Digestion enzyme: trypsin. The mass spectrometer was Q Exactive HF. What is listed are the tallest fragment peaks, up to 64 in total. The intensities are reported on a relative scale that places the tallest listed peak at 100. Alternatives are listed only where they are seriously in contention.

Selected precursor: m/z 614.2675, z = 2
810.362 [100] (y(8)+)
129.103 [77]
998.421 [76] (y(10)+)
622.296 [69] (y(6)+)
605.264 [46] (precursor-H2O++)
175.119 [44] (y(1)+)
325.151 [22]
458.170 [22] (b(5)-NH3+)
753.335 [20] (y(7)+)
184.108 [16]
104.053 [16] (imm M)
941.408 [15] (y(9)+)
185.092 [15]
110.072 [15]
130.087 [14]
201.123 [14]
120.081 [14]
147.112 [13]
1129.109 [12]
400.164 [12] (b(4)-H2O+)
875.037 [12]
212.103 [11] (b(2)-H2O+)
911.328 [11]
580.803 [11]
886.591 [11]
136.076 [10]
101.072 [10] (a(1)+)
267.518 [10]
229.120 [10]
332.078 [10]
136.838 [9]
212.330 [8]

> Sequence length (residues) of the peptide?
A total of 12 residues.

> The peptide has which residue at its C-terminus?
Arginine, written R.

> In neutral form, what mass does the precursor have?
1226.520 Da. Working: subtract the proton mass 1.00728 from the m/z, then multiply by 2.

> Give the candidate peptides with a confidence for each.
QTGMGMGSTMAR (99%)

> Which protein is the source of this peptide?
Solute carrier family 22 member 6 (SLC22A6, Q4U2R8), residues 455 to 466.

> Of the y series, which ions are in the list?
y1, y6, y7, y8, y9 and y10.

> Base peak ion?
That peak, m/z 810.362, is y(8)+: the last 8 residues (GMGSTMAR), charge 1+.

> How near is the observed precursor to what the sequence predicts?
The theoretical m/z is 614.2676, which gives an error of -0.1 ppm.